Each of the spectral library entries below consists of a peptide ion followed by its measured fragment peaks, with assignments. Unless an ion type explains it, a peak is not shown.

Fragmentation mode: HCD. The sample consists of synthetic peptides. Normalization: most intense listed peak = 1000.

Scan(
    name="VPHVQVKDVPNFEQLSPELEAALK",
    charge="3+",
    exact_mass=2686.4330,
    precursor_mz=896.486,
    mz_values=np.array([110.070, 129.102, 197.128, 212.102, 237.135, 334.188, 402.271, 435.749, 531.311, 561.314, 611.300, 660.384, 809.420, 843.452, 865.966, 866.462, 870.493, 903.515, 909.479, 957.523, 1002.573, 1070.605, 1198.669, 1327.705]),
    intensity_values=np.array([170, 162, 141, 263, 233, 252, 176, 131, 139, 147, 148, 157, 294, 213, 135, 175, 1000, 190, 190, 973, 343, 507, 279, 153]),
    annotation=["H immonium", "y1-H2O", "b2", "internal PN", "internal HV", "b3", "y4", "y8++", "y5", "b5", "internal PELEAA", "b6", "b14++", "y15++", "b15++", "b15++ iso1", "y8", "b8", "b16++", "y9", "b9", "y10", "y11", "y12"]
)
Estimated confidence: confident